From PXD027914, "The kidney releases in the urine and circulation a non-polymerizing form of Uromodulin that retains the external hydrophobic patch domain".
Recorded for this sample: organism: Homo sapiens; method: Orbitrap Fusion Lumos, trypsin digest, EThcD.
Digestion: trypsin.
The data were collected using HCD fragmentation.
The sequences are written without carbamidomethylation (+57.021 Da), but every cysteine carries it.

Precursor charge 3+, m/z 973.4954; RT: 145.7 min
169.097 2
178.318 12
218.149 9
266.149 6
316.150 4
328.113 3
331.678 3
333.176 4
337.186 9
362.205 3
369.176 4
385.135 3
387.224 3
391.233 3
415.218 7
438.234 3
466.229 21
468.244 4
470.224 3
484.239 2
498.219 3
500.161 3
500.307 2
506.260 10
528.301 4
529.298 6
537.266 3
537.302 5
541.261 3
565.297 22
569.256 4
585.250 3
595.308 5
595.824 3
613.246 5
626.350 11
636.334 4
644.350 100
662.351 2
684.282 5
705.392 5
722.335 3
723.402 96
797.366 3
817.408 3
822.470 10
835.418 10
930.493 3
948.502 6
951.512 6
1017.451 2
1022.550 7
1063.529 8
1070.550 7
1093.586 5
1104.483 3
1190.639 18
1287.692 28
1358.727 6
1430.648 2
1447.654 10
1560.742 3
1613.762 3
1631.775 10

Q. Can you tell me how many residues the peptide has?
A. The peptide is 29 residues long.

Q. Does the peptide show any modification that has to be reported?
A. Negative.

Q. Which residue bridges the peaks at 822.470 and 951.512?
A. Peak-to-peak difference 129.042; matches glutamate (E), residue mass 129.043.

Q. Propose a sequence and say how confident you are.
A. LSDVLSGYIDPDDGIAPPAAEVPPPVDAK (very high)

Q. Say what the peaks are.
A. 169.097 (internal AP); 218.149 (y2); 266.149 (internal APP); 316.150 (b3); 328.113 (internal DPD); 333.176 (y3); 337.186 (internal APPA); 362.205 (y7++); 369.176 (internal PAAE); 385.135 (internal PDDG); 387.224 (a4); 391.233 (internal VPPP); 415.218 (b4); 466.229 (internal PPAAE); 468.244 (internal PAAEV); 498.219 (internal PDDGI); 500.307 (a5); 506.260 (internal PPPVD); 528.301 (b5); 529.298 (y5); 565.297 (internal PPAAEV); 569.256 (internal PDDGIA); 595.824 (y12++); 626.350 (y6); 644.350 (y13++); 705.392 (y7-H2O); 723.402 (y7); 817.408 (b8-H2O); 822.470 (y8); 835.418 (b8); 930.493 (b9-H2O); 948.502 (b9); 951.512 (y9); 1022.550 (y10); 1063.529 (b10); 1093.586 (y11); 1190.639 (y12); 1287.692 (y13); 1358.727 (y14); 1447.654 (b14); 1560.742 (b15); 1613.762 (b16-H2O); 1631.775 (b16)